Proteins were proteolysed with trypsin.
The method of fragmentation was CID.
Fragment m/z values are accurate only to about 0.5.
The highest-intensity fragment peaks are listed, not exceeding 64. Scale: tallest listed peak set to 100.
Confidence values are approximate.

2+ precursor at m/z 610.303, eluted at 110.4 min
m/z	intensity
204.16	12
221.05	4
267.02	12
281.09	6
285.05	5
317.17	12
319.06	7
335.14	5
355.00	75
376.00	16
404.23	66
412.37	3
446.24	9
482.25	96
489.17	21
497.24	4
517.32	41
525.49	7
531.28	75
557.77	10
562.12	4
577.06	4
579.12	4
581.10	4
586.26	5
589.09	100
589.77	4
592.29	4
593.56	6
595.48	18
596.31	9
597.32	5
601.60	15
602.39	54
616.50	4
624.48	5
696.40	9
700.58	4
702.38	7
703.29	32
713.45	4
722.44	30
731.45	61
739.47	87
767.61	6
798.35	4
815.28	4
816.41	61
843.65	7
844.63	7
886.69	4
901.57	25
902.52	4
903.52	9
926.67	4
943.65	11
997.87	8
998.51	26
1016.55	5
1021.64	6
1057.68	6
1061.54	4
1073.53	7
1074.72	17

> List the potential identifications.
[Carbamyl]-DC[Carbamidomethyl]GLDVISIGK 85% / anything else 15%

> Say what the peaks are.
204.16 = y2; 317.17 = y3; 319.06 = b2; 376.00 = b3; 404.23 = y4; 489.17 = b4; 517.32 = y5; 531.28 = y10^2+; 586.26 = b5-H2O; 601.60 = parent-H2O^2+; 616.50 = y6; 703.29 = b6; 713.45 = y7-H2O; 731.45 = y7; 798.35 = b7-H2O; 816.41 = b7; 844.63 = y8; 901.57 = y9; 902.52 = y9 13C; 903.52 = b8; 998.51 = b9-H2O; 1016.55 = b9; 1061.54 = y10; 1073.53 = b10

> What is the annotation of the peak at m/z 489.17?
Identity of m/z 489.17: b4 - the first 4 residues (DCGL), charge 1+.

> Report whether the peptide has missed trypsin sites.
Missed sites: 0.

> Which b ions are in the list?
b2, b3, b4, b6, b7, b8, b9 and b10.

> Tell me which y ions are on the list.
y2, y3, y4, y5, y6, y7, y8, y9 and y10.